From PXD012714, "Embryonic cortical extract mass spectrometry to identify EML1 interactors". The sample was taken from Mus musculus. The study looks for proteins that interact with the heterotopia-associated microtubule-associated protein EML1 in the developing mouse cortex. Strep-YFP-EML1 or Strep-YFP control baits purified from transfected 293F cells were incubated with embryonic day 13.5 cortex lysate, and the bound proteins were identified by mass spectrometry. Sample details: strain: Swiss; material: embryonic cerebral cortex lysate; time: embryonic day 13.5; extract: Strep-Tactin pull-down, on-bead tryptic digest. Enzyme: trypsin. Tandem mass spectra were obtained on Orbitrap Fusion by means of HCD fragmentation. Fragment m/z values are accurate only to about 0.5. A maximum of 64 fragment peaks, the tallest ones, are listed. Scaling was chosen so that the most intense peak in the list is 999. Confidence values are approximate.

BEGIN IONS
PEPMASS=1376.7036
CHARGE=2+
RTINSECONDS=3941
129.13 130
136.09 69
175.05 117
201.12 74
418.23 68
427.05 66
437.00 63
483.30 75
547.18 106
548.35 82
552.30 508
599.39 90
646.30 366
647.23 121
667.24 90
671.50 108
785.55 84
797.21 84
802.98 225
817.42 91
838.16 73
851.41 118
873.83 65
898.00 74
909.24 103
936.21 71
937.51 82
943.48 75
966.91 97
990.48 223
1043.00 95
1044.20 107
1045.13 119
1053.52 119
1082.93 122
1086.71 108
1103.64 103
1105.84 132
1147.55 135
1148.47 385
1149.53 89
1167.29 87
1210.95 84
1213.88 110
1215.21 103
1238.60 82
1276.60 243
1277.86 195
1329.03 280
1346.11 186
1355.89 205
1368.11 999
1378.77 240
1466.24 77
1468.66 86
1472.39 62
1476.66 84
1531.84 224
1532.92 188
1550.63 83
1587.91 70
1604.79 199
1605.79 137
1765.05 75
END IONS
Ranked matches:
1. MSLKSPEYPDGRDIIVIGNDITYR | probable, 90%
PTMs: none
Elemental formula: C121H194N32O39S
Calculated mass: 2751.3902 Da
Precursor mass error: +0.9 ppm
Cleavages seen: 10 of 23
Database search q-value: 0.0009
Protein match: Acetyl-CoA carboxylase 1 (Acaca, Q5SWU9)
Residues: 1663-1686
Taxon: Mus musculus
Neutral mass: 2751.393 Da
Residues whose order the peaks leave open: M1-K4, P6-E7, P9-D10, G11-D13, I14-I17, G18-N19, I21-Y23
Ion assignments:
immonium Y: 136.09
y(1): 175.05
b(2)-18: 201.12
b(5): 547.18
y(4): 552.30
y(5): 667.24
y(14)(2+): 802.98
y(7): 838.16
y(15)-18(2+): 851.41
y(16)(2+): 909.24
b(8): 936.21
y(17)(2+): 990.48
y(19)(2+): 1103.64
y(20)(2+): 1147.55
b(10): 1148.47
b(10) M+1: 1149.53
y(11): 1276.60
p-18(2+): 1368.11
b(13): 1476.66
y(14)-17: 1587.91
y(14): 1604.79
y(14) M+1: 1605.79